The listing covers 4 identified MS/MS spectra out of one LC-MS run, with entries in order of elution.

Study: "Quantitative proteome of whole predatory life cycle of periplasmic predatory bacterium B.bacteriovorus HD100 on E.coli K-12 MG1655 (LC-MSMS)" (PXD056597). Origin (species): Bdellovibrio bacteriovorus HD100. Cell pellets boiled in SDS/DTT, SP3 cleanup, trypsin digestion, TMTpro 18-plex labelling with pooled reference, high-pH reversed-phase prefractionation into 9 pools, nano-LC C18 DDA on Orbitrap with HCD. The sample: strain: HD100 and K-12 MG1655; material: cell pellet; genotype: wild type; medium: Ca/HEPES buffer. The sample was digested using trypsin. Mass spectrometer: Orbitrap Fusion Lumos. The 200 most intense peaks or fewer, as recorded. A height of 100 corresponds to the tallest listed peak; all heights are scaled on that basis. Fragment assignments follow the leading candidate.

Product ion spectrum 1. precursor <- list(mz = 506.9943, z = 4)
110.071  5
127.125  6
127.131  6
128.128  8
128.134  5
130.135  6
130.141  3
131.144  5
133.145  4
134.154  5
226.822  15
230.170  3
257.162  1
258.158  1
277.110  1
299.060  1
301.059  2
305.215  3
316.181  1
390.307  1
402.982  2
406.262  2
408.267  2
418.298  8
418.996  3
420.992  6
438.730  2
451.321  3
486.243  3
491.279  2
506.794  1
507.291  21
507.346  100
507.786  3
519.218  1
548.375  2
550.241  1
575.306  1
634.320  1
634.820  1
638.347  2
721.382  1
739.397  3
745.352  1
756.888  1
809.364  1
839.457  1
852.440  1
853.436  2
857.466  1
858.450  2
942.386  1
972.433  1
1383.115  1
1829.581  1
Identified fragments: immonium H at 110.071, reporter at 127.125, reporter at 127.131, reporter at 128.128, reporter at 128.134, reporter at 130.135, reporter at 130.141, reporter at 131.144, reporter at 133.145, reporter at 134.154, y2-CH4SO+ at 258.158, whole tag at 305.215, a1+ at 406.262, b5++ at 438.730, y4-CH4SO+ at 486.243, b2+ at 491.279, y4+ at 550.241, b8++ at 634.320, b8++ isotope at 634.820, b3+ at 638.347, b4-H2O+ at 721.382, b4+ at 739.397, y7-CH4SO+ at 809.364, b5-H2O+ at 858.450, y8-CH4SO+ at 972.433
Suggested sequence: (tmtpro)-EGFTHIYDAHNNM(ox)R
Confidence: very likely
Calculated mass: 2023.9495 Da; Error: -0.7 ppm; Bonds covered: 6 of 13

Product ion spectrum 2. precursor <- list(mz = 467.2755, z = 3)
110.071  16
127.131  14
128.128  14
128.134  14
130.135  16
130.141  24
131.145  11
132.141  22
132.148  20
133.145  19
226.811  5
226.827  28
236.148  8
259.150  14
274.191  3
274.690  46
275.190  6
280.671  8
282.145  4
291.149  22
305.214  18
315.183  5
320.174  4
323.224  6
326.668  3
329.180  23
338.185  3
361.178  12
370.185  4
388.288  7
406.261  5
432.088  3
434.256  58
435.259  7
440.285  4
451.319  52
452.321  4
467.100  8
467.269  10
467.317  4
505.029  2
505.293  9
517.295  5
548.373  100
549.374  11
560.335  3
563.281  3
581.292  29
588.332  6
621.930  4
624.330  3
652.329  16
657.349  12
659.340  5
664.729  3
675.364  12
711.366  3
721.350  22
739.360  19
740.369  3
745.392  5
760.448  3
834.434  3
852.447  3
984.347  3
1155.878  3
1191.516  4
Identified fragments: reporter at 127.131, reporter at 128.128, reporter at 128.134, reporter at 130.135, reporter at 130.141, reporter at 131.145, reporter at 132.141, reporter at 132.148, reporter at 133.145, y2++ at 274.690, y2++ isotope at 275.190, whole tag at 305.214, a1+ at 406.261, b1+ at 434.256, b1+ isotope at 435.259, y1+ at 451.319, y1+ isotope at 452.321, b2-CH4SO+ at 517.295, y2+ at 548.373, y2+ isotope at 549.374, b2-H2O+ at 563.281, b2+ at 581.292, b3-CH4SO+ at 588.332, a3+ at 624.330, b3+ at 652.329, b4-CH4SO+ at 675.364, a4+ at 711.366, b4-H2O+ at 721.350, b4+ at 739.360, b4+ isotope at 740.369, b5-H2O+ at 834.434, b5+ at 852.447
Suggested sequence: (tmtpro)-EM(ox)ASLPK(tmtpro)
Confidence: near certain
Calculated mass: 1398.8038 Da; Error: +0.6 ppm; Bonds covered: 6 of 6

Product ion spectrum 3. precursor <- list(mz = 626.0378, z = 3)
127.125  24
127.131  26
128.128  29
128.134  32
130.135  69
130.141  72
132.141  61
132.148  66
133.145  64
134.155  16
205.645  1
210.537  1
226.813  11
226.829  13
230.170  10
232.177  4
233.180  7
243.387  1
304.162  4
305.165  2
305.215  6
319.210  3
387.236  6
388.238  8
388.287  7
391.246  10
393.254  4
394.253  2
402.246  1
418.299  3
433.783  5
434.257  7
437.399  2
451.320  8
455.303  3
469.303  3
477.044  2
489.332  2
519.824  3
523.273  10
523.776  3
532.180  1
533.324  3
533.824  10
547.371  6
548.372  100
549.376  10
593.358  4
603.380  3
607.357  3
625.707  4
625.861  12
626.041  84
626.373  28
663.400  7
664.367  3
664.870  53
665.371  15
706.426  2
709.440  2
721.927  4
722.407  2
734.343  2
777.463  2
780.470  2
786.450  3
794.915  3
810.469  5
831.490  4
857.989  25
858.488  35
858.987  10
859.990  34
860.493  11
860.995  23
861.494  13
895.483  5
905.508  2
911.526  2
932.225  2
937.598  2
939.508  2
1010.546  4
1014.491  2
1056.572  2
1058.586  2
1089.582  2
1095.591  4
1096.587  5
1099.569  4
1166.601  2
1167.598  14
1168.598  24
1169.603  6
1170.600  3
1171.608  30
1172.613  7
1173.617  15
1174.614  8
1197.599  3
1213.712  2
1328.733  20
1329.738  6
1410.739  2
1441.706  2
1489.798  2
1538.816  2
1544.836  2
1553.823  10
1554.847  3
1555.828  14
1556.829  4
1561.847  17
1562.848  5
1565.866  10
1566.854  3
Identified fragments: reporter at 127.125, reporter at 127.131, reporter at 128.128, reporter at 128.134, reporter at 130.135, reporter at 130.141, reporter at 132.141, reporter at 132.148, reporter at 133.145, reporter at 134.155, whole tag at 305.215, b2++ at 433.783, b1+ at 434.257, y1+ at 451.320, b3++ at 469.303, b4++ at 533.824, y2+ at 548.372, y2+ isotope at 549.376, b5++ at 607.357, precursor+++ at 626.041, precursor+++ isotope at 626.373, y3+ at 663.400, b6++ at 664.870, b6++ isotope at 665.371, y7++ at 721.927, y4+ at 810.469, b3+ at 937.598, y5+ at 939.508, y6+ at 1010.546, b5+ at 1213.712, b6+ at 1328.733, b6+ isotope at 1329.738
Suggested sequence: (tmtpro)-EK(tmtpro)AEFDPK(tmtpro)
Confidence: near certain
Calculated mass: 1875.0923 Da; Error: -0.4 ppm; Bonds covered: 7 of 7

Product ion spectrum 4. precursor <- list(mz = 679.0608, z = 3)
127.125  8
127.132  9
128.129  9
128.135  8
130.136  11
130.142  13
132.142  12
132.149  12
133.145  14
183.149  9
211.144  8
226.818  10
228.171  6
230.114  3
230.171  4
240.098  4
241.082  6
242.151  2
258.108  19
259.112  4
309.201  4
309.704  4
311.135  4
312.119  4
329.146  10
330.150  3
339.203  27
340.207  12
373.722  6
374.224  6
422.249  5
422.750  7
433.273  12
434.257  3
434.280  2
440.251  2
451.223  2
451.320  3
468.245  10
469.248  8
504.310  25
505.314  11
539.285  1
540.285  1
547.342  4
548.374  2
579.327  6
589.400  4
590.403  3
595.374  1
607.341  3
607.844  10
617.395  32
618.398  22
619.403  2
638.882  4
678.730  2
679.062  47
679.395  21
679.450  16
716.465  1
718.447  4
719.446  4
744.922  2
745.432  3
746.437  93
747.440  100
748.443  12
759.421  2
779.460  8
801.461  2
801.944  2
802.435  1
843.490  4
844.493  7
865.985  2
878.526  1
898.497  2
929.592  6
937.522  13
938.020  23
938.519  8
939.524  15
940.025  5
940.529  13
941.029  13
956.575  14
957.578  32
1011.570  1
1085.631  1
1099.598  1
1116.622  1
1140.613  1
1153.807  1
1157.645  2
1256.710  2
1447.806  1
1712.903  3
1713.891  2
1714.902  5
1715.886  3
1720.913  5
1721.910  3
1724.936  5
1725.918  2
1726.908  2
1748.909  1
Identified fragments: reporter at 127.125, reporter at 127.132, reporter at 128.129, reporter at 128.135, reporter at 130.136, reporter at 130.142, reporter at 132.142, reporter at 132.149, reporter at 133.145, b1+ at 434.257, y1+ at 451.320, b2+ at 547.342, b7++ at 579.327, y3+ at 595.374, y9++ at 638.882, precursor+++ at 679.062, precursor+++ isotope at 679.395, y11++ at 744.922, b4+ at 759.421, y5+ at 779.460, y12++ at 801.461, y6+ at 878.526, b5-NH3+ at 898.497, b6-NH3+ at 1011.570, b7-NH3+ at 1140.613, b7+ at 1157.645, b8+ at 1256.710
Suggested sequence: (tmtpro)-EIPDRIEVPSGSK(tmtpro)
Confidence: very likely
Calculated mass: 2034.1607 Da; Error: -0.0 ppm; Bonds covered: 7 of 12